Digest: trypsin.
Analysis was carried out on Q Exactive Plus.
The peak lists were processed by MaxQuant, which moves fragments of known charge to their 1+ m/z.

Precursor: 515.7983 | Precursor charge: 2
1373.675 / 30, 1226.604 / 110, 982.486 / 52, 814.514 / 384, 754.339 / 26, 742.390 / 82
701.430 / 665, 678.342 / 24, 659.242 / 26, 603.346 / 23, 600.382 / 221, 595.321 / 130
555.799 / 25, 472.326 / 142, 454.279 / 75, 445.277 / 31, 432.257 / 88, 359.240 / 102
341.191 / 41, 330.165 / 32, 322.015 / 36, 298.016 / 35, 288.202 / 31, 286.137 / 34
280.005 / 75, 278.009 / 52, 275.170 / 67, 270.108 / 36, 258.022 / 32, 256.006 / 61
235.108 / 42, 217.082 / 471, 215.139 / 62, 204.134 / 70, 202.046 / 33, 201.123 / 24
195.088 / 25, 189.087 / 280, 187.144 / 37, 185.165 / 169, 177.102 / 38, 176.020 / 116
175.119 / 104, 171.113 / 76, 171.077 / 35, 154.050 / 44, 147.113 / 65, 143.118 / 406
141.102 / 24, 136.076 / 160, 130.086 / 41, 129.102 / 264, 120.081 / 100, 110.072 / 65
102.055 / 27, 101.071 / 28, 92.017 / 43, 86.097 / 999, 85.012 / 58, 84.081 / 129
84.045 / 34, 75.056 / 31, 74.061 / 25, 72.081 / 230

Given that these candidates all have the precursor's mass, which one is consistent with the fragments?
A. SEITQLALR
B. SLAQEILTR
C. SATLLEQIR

Choose A, SEITQLALR. b and y ions matched: 9 for A, 2 for B and 2 for C.

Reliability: 0.99
Ions assigned:
* 175.119 = y1
* 288.202 = y2
* 359.240 = y3
* 472.326 = y4
* 600.382 = y5
* 701.430 = y6
* 814.514 = y7
* 217.082 = b2
* 330.165 = b3
* 189.087 = a2
* 187.144 = IT-CO internal
* 215.139 = IT internal
* 74.061 = imm. T
* 84.045 = imm. E-H2O
* 86.097 = imm. L/I
* 101.071 = imm. Q
* 102.055 = imm. E